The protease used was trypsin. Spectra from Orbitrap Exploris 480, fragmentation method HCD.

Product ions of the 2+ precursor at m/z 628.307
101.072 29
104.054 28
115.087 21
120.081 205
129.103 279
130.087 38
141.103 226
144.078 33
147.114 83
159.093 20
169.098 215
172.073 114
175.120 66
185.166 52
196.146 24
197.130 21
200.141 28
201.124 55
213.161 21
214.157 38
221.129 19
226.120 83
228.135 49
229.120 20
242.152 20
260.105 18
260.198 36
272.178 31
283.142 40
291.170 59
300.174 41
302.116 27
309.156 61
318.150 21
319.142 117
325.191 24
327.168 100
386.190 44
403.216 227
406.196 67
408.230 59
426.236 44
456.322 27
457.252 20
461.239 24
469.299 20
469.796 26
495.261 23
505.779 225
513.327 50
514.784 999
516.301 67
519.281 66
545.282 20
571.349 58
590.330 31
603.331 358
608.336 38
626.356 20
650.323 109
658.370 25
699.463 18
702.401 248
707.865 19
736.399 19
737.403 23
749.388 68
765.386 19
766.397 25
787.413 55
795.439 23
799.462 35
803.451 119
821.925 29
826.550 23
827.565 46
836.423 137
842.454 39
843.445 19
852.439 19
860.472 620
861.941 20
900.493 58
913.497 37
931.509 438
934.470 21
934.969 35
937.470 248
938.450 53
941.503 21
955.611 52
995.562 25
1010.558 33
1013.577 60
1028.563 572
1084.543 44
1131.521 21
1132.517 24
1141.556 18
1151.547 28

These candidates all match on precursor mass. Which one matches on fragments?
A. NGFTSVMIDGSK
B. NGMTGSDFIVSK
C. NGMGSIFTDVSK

The answer is NGFTSVMIDGSK, option A.

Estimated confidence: 0.99
Peak identities: 147.114 = y1+, 291.170 = y3+, 406.196 = y4+, 519.281 = y5+, 650.323 = y6+, 749.388 = y7+, 836.423 = y8+, 937.470 = y9+, 1084.543 = y10+, 1141.556 = y11+, 172.073 = b2+, 319.142 = b3+, 129.103 = y1-H2O+, 130.087 = y1-NH3+, 302.116 = b3-NH3+, 144.078 = a2+, 104.054 = Imm-M, 120.081 = Imm-F
Apparently also in the isolation window: GGIPAGTVSIPMR/2 at m/z 628.35, with 175.120 = y1+, 228.135 = b3+, 325.191 = b4+, 403.216 = y3+, 516.301 = y4+, 603.331 = y5+, 702.401 = y6+, 803.451 = y7+, 860.472 = y8+, 931.509 = y9+, 1028.563 = y10+